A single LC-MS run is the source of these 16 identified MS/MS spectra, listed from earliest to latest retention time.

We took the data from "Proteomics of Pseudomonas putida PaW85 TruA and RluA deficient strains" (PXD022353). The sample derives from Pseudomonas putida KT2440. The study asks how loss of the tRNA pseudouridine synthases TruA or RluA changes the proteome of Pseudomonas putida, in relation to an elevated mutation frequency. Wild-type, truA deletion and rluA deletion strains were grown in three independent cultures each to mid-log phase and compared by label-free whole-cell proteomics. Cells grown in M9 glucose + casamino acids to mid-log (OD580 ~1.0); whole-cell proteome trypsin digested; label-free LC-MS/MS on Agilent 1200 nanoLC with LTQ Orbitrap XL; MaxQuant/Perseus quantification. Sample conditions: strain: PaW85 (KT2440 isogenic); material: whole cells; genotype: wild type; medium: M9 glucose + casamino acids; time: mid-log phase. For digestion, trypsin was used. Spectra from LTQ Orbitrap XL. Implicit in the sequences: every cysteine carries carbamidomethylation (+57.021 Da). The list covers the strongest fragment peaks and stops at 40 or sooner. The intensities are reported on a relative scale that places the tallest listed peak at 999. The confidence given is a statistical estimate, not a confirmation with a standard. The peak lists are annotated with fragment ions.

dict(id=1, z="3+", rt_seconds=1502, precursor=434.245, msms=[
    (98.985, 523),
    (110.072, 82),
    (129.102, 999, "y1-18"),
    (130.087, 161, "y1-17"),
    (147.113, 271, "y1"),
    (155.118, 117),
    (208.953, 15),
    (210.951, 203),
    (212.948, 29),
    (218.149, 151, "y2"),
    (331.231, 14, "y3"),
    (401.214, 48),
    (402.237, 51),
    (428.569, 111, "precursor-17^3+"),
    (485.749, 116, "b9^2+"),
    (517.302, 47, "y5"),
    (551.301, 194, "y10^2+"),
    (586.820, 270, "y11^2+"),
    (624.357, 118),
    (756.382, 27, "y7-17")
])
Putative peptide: KAAEKQQADIAK
Est. probability: 99%
Chemical formula: C55H97N17O19
Calculated mass: 1299.7147 Da
Matched intensity: 67%
Precursor neutral mass: 1299.713 Da

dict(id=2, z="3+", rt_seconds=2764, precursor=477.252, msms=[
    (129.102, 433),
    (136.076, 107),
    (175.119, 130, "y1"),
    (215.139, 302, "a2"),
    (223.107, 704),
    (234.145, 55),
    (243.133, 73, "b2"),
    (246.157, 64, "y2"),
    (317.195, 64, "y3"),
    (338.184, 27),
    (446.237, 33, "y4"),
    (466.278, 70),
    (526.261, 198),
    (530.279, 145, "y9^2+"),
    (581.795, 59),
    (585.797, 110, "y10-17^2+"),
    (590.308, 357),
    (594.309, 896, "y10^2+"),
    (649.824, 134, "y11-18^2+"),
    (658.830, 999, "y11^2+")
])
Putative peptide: IEQSRQELEAAR
Est. probability: 95%
Chemical formula: C58H100N20O22
Calculated mass: 1428.7321 Da
Matched intensity: 59%
Precursor neutral mass: 1428.734 Da

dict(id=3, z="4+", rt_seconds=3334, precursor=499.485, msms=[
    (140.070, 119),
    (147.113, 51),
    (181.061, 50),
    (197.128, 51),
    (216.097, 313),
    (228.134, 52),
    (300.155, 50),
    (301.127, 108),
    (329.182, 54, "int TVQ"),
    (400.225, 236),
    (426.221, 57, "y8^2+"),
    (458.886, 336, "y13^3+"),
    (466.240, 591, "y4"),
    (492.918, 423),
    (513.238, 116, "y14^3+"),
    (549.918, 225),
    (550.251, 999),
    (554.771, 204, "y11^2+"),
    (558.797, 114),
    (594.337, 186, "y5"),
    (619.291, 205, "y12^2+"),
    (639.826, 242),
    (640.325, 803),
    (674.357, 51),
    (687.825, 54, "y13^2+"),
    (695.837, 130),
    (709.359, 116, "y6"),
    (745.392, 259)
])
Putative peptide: ETVQYHEGAEAADKGAYR
Est. probability: 90%
Chemical formula: C85H127N25O31
Calculated mass: 1993.9130 Da
Matched intensity: 31%
Precursor neutral mass: 1993.911 Da

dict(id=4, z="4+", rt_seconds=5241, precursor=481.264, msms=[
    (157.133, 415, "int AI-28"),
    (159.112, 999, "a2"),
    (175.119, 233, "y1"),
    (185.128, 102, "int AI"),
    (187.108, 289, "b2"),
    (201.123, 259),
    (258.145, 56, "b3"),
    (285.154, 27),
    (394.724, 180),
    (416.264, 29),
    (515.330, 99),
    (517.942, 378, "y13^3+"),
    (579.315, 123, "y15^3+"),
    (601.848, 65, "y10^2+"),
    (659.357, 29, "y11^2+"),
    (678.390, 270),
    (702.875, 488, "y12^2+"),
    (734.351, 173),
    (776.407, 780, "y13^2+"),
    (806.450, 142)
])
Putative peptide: SVAIFSDADRHALHVKR
Est. probability: 90%
Chemical formula: C84H136N28O24
Calculated mass: 1921.0282 Da
Matched intensity: 77%
Precursor neutral mass: 1921.027 Da

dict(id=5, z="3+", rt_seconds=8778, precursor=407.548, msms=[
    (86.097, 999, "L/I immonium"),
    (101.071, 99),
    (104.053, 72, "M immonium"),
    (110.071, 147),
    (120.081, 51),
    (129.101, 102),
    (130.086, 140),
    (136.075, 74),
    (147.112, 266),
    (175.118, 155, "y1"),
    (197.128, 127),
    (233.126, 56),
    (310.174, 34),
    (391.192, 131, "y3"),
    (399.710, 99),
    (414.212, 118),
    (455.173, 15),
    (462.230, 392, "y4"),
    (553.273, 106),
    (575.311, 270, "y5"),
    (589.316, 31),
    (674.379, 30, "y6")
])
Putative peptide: GSLASMVIASER
Est. probability: 90%
Chemical formula: C50H89N15O18S
Calculated mass: 1219.6231 Da
Matched intensity: 58%
Precursor neutral mass: 1219.622 Da

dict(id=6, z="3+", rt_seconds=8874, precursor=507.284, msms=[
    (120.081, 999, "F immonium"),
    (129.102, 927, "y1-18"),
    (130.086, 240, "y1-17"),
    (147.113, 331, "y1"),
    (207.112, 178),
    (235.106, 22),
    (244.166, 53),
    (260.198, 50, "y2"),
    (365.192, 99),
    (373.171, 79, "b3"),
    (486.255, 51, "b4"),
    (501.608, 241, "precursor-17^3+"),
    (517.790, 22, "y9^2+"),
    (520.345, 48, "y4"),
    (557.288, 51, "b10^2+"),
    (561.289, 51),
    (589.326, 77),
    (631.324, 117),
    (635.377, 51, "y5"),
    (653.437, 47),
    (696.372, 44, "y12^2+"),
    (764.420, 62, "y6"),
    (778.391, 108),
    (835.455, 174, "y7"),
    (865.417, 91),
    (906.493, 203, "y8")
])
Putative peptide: KEDLKAAEDLFLK
Est. probability: 99%
Chemical formula: C69H114N16O22
Calculated mass: 1518.8294 Da
Matched intensity: 81%
Precursor neutral mass: 1518.830 Da

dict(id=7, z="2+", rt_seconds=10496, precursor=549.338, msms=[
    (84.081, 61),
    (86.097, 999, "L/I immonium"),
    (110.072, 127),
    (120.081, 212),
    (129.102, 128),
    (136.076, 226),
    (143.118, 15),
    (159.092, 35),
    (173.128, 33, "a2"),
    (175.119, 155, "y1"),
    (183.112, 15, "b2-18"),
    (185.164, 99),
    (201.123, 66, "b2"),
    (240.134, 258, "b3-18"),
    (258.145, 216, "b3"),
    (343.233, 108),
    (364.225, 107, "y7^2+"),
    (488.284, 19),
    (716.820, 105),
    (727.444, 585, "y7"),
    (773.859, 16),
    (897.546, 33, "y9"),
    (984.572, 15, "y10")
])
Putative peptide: LSGLPALLSAR
Est. probability: 99%
Chemical formula: C49H88N14O14
Calculated mass: 1096.6604 Da
Matched intensity: 68%
Precursor neutral mass: 1096.661 Da

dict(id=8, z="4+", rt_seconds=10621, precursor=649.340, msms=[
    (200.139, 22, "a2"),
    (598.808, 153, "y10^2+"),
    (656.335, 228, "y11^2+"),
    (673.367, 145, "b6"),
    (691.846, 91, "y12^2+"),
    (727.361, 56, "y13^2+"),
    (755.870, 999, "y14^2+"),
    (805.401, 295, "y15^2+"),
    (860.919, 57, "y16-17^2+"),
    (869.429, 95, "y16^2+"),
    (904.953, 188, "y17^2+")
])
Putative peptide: QVAFNLLAQVGAADEQGHTALERR
Est. probability: 90%
Chemical formula: C111H180N36O36
Calculated mass: 2593.3361 Da
Matched intensity: 100%
Precursor neutral mass: 2593.331 Da

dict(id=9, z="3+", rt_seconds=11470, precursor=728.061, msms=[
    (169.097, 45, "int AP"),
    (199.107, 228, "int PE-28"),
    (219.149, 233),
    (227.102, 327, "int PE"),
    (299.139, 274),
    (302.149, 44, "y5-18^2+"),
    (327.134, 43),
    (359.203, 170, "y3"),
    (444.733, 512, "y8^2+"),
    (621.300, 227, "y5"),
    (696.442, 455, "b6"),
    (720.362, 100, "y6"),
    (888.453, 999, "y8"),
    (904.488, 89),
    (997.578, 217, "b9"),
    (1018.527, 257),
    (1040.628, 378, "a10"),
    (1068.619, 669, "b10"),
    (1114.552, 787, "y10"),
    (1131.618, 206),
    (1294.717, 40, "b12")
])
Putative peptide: LRELLAPFGAPEPAVFDSPR
Est. probability: 90%
Chemical formula: C101H156N26O28
Calculated mass: 2181.1582 Da
Matched intensity: 83%
Precursor neutral mass: 2181.161 Da

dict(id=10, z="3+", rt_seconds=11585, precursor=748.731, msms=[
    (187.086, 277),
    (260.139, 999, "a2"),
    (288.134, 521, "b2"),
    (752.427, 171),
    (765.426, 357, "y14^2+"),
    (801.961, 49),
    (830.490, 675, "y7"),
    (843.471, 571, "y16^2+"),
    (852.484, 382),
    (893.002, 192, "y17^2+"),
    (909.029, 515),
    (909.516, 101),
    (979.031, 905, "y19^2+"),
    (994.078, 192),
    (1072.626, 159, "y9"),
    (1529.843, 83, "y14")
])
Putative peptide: TWGDVGVTGDLANKPIQLFGR
Est. probability: 90%
Chemical formula: C101H158N28O30
Calculated mass: 2243.1699 Da
Matched intensity: 73%
Precursor neutral mass: 2243.171 Da

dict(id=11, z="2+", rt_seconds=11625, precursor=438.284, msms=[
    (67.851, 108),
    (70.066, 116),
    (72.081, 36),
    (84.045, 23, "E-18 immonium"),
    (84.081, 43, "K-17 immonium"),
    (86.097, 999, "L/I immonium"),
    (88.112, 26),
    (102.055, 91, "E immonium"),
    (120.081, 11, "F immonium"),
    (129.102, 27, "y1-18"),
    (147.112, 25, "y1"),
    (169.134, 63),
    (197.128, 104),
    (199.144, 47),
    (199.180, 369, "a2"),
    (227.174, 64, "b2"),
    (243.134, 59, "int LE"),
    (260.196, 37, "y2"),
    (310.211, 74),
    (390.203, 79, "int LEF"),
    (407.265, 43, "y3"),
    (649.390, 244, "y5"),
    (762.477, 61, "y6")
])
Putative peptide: LLLEFLK
Est. probability: 99%
Chemical formula: C44H74N8O10
Calculated mass: 874.5528 Da
Matched intensity: 79%
Precursor neutral mass: 874.553 Da

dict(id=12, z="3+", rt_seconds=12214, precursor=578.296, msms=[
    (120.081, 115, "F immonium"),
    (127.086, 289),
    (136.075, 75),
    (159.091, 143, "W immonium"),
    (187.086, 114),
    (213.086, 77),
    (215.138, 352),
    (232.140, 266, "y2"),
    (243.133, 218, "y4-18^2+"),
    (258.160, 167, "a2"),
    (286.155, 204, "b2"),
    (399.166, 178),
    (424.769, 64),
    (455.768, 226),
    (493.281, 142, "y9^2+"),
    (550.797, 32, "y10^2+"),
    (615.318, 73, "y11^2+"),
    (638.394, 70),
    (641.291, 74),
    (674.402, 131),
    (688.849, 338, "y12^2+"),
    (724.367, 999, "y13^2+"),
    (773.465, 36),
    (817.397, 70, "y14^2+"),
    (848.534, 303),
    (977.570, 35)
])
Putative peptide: VWAFEDALQAVRDGR
Est. probability: 99%
Chemical formula: C77H117N23O23
Calculated mass: 1731.8693 Da
Matched intensity: 58%
Precursor neutral mass: 1731.866 Da

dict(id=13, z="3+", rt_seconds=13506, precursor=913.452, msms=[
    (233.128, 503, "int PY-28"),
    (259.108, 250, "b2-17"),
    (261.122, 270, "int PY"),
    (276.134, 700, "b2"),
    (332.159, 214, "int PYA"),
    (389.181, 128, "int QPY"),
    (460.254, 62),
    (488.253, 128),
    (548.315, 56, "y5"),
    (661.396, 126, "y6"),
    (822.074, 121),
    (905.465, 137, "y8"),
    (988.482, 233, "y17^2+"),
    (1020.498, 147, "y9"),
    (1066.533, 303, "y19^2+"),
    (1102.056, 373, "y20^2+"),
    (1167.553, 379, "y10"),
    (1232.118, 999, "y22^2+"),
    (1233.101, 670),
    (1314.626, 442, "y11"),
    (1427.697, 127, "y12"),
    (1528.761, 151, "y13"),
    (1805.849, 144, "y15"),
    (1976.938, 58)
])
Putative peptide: FQPYAGVGINYTLFFDEDLSSARK
Est. probability: 99%
Chemical formula: C127H184N30O38
Calculated mass: 2737.3388 Da
Matched intensity: 85%
Precursor neutral mass: 2737.334 Da

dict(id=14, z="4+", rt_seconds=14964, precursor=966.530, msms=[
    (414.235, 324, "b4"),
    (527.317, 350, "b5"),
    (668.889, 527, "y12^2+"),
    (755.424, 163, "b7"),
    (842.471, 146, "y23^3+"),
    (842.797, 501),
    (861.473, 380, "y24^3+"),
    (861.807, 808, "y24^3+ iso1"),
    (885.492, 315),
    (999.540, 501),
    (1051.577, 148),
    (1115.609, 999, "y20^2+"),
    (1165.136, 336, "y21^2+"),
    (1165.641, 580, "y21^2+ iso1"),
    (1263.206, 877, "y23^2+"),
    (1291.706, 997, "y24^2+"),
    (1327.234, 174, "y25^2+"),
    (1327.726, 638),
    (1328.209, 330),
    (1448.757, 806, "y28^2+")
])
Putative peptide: ATQLLLDIVGGEAGPVVEAVSEQHLPQVAPVTLRAER
Est. probability: 90%
Chemical formula: C170H284N48O54
Calculated mass: 3862.0953 Da
Matched intensity: 75%
Precursor neutral mass: 3862.091 Da

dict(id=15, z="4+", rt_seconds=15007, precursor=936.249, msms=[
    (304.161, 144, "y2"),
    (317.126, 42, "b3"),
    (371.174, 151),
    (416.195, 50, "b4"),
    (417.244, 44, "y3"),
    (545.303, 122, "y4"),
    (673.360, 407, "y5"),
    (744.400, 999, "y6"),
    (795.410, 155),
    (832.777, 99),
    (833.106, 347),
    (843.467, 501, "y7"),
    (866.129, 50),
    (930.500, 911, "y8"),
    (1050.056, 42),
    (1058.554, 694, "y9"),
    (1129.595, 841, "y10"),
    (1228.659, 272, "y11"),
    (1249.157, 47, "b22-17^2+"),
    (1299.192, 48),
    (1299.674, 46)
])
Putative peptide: QMGVPVHINIEEIRKPELDAMLVAQSVAQQLER
Est. probability: 90%
Chemical formula: C162H273N47O50S2
Calculated mass: 3740.9706 Da
Matched intensity: 84%
Precursor neutral mass: 3740.967 Da

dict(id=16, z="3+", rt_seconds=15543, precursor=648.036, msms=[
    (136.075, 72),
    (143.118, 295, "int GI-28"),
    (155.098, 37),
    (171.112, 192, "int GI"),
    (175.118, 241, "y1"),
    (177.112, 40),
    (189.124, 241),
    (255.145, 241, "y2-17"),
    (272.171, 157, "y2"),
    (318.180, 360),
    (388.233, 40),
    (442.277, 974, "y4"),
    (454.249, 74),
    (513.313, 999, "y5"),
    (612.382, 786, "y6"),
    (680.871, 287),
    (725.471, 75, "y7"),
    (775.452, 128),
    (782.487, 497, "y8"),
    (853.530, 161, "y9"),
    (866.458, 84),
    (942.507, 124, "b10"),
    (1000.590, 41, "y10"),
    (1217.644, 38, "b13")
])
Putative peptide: GVGNGISMLIFAGIVAGLPR
Est. probability: 90%
Chemical formula: C88H148N24O23S
Calculated mass: 1941.0870 Da
Matched intensity: 78%
Precursor neutral mass: 1941.086 Da